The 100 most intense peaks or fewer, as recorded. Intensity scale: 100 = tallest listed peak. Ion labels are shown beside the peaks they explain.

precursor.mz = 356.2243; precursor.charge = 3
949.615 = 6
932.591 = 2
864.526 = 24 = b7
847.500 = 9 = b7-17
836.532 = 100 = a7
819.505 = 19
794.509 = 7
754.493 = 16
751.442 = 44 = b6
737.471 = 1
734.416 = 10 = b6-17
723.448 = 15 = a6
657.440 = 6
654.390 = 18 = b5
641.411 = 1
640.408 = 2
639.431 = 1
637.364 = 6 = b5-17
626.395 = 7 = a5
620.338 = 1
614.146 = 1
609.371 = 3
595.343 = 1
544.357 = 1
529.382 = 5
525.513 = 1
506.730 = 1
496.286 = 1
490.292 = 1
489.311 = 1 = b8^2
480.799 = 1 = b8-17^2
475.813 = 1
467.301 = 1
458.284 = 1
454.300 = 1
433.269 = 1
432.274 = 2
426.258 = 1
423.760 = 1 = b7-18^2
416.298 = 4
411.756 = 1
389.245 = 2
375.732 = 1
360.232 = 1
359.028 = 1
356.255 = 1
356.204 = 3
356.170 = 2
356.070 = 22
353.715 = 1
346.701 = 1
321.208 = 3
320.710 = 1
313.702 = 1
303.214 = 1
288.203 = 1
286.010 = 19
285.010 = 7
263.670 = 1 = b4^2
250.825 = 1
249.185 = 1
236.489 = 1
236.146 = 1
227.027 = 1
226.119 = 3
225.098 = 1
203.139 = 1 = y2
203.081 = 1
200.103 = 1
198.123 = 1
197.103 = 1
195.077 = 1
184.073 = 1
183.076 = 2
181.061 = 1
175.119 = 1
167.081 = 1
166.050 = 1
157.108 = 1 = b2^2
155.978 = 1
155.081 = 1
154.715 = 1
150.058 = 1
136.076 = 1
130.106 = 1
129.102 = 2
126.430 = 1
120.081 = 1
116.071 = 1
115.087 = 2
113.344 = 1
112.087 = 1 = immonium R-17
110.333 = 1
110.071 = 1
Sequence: RRRGQPLLA
Assignment confidence: 95%
Competing matches: none close
Chemical formula: C45H83N19O11
Calculated mass: 1065.6519 Da
Mass error: -0.8 ppm
Explained intensity: 57%
Bond coverage: 6 of 8
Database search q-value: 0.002
From protein: Procollagen galactosyltransferase 1 (COLGALT1, Q8NBJ5)
Observed mass: 1065.651 Da
Order not shown by the fragments: R3-G4

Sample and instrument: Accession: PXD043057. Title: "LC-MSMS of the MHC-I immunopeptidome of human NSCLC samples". Species of origin: Homo sapiens. Proteogenomic study of the MHC class I immunopeptidome of primary non-small cell lung cancer tumors, using sample-specific RNA-seq databases to identify MHC I-associated peptides and classify them as mutated or unmutated tumor antigens. All runs are tumor samples from individual patients, some injected twice, with no treatment or control groups. The sample: material: lung tumor tissue; clinical group: non-small cell lung carcinoma; extract: MHC class I immunoprecipitation (W6/32), eluted peptides. The peptides were analyzed without enzymatic digestion. Spectrometer: orbitrap.